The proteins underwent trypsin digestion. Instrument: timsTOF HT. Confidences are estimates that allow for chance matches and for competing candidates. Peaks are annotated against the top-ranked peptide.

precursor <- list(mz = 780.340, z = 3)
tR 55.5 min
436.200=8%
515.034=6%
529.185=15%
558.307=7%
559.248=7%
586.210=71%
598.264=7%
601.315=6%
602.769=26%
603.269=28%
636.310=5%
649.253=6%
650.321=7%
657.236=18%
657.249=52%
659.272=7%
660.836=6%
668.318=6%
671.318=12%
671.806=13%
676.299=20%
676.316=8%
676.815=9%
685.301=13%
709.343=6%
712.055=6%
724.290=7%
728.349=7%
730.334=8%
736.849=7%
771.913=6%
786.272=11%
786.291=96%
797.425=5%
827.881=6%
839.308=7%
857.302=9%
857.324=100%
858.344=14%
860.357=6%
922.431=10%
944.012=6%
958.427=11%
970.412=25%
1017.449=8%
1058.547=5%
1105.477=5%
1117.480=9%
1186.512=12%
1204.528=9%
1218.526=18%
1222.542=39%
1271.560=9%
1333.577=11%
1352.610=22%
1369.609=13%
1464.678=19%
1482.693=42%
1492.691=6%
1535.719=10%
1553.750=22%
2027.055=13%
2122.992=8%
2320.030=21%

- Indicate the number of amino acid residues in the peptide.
  It contains 20 residues.

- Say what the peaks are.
  y4 at 529.185, y5 at 586.210, y6 at 657.249, y7 at 786.291, y8 at 857.324, y9 at 970.412, y10 at 1117.480, y10^2 at 559.248, y11 at 1218.526, b7^2 at 436.200, b8 at 958.427, b10 at 1222.542, b11 at 1369.609, b11^2 at 685.301, b12 at 1482.693, y8-H2O at 839.308, b10-H2O at 1204.528, b10-H2O^2 at 602.769, b11-H2O^2 at 676.299, b12-H2O at 1464.678, b13-H2O at 1535.719, b10-H2O^2 iso1 at 603.269

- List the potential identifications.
  YVDLHNESYTFLAEAGEEHD
Confidence in the match: 0.99
Other contenders: none

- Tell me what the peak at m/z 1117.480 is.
  The peak at m/z 1117.480 comes from y10, that is, the last 10 residues (FLAEAGEEHD), charge 1+.

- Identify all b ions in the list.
  b7, b8, b10, b11 and b12.